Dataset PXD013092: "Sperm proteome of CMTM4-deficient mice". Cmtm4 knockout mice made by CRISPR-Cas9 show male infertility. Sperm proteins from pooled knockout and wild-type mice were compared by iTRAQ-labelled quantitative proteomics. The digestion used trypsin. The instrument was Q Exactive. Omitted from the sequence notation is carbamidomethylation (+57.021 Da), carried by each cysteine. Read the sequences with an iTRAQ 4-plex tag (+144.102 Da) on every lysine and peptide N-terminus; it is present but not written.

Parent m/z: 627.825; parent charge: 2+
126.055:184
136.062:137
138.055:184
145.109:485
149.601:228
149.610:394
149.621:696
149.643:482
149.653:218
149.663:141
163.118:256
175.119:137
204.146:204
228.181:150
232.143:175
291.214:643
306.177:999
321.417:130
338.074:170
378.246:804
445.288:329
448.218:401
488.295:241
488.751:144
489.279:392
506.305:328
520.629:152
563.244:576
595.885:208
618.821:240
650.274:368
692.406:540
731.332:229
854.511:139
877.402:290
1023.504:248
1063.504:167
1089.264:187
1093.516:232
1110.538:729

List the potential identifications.
SSEDSVQSK [0.99]

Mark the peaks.
145.109 [whole tag], 204.146 [a1+], 232.143 [b1+], 291.214 [y1+], 378.246 [y2+], 448.218 [b3+], 488.295 [y3-H2O+], 489.279 [y3-NH3+], 506.305 [y3+], 563.244 [b4+], 618.821 [precursor-H2O++], 650.274 [b5+], 692.406 [y5+], 731.332 [b6-H2O+], 877.402 [b7+], 1023.504 [y8+]